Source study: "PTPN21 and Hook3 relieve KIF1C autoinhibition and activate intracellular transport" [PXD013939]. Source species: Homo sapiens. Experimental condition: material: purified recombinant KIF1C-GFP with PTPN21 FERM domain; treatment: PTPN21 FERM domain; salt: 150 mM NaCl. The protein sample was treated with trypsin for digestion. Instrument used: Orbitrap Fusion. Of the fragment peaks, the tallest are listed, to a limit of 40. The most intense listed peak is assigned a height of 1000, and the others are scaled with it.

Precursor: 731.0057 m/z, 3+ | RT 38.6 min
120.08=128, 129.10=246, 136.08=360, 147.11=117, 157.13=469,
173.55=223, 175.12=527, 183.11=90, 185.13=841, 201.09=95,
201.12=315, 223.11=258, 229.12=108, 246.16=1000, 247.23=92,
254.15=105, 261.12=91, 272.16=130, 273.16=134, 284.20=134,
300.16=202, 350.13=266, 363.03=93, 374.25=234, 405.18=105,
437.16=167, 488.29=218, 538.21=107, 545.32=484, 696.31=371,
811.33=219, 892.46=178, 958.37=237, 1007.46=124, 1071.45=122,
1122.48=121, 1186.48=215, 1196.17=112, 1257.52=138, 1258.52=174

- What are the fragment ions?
  136.08 immonium Y
157.13 a2
175.12 y1
183.11 int. VT-H2O
185.13 b2
201.12 int. VT
229.12 int. DI
246.16 y2
254.15 int. AVT-H2O
261.12 int. LM(ox)
272.16 int. AVT
273.16 y5²⁺
284.20 b3
300.16 int. ADI
350.13 int. YAD
374.25 y3
437.16 int. SYAD
488.29 y4
545.32 y5
696.31 y6
811.33 y7
958.37 y8
1007.46 y9-CH4SO
1071.45 y9
1122.48 y10-CH4SO
1186.48 y10
1257.52 y11
1258.52 y11 isotope

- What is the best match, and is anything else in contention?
  1. LAVTSYADIADLM(ox)DC(triox)GNKAR (strong)

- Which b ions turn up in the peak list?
  b2 and b3.

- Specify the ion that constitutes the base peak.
  m/z 246.16 is assigned as y2, that is, the last 2 residues (AR), charge 1+.